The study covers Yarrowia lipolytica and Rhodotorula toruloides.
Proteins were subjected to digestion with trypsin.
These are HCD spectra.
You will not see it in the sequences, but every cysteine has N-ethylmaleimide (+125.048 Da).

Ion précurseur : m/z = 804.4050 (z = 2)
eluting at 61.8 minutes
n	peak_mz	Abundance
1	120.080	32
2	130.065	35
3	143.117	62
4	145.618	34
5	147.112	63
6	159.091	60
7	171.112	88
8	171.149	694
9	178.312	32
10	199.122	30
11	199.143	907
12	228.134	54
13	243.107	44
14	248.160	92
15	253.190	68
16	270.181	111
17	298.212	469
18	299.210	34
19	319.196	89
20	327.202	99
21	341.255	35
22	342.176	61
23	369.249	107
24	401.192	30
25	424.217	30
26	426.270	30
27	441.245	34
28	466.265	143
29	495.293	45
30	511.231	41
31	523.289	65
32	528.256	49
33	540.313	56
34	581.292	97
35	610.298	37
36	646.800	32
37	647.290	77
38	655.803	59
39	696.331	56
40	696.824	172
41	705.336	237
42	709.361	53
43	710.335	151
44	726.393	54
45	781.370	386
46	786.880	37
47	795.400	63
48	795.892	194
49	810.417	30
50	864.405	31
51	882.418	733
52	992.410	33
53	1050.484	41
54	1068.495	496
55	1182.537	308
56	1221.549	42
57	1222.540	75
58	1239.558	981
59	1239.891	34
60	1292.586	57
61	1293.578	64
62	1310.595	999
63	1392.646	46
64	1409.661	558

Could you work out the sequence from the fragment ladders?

The precursor at m/z 804.4050 with charge 2+ has a neutral mass of 1606.795 Da.

y series, C-terminal end first, starting from the mass of water plus a proton (19.018):
y1 147.112: +128.094 = K
y2 248.160: +101.048 = T
y3 319.196: +71.036 = A
y4 466.265: +147.069 = F
y5 581.292: +115.027 = D
y6 710.335: +129.043 = E
y7 781.370: +71.035 = A
y8 882.418: +101.048 = T
y9 1068.495: +186.077 = W
y10 1182.537: +114.042 = N
y11 1239.558: +57.021 = G
y12 1310.595: +71.037 = A
y13 1409.661: +99.066 = V
Intact peptide (MH+) less the final y ion: 198.14 = a gap consistent with V + V

b ions: N-terminus first, starting mass one proton (1.007):
b2 199.143: +198.136 = a gap consistent with V + V
b3 298.212: +99.069 = V
b4 369.249: +71.037 = A
b5 426.270: +57.021 = G
b6 540.313: +114.043 = N
b7 726.393: +186.080 = W

So far the sequence reads {198.136}VAGNWTAEDFATK, with masses in place of the unread parts.

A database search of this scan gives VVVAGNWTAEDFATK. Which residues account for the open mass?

198.136 Da is VV, whose residues add up to 198.137.
The peptide's calculated mass is 1606.799 Da.

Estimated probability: 0.99
Labelled peaks: 120.08 imm F, 143.12 internal-VA-CO, 147.11 y1, 159.09 imm W, 171.11 internal-VA, 171.15 a2, 199.14 b2, 228.13 internal-VAG, 243.11 internal-AGN, 248.16 y2, 270.18 internal-VVA, 298.21 b3, 319.20 y3, 327.20 internal-VVAG, 341.26 a4, 342.18 internal-VAGN, 369.25 b4, 426.27 b5, 466.27 y4, 523.29 b6-NH3, 540.31 b6, 581.29 y5, 646.80 y12-H2O 2+, 647.29 y12-NH3 2+, 655.80 y12 2+, 696.33 y13-H2O 2+, 696.82 y13-NH3 2+, 705.34 y13 2+, 709.36 b7-NH3, 710.34 y6, 726.39 b7, 781.37 y7, 795.40 precursor-H2O 2+, 795.89 precursor-NH3 2+, 810.42 b8-NH3, 864.41 y8-H2O, 882.42 y8, 1050.48 y9-H2O, 1068.50 y9, 1182.54 y10, 1221.55 y11-H2O, 1222.54 y11-NH3, 1239.56 y11, 1292.59 y12-H2O, 1293.58 y12-NH3, 1310.60 y12, 1392.65 y13-NH3, 1409.66 y13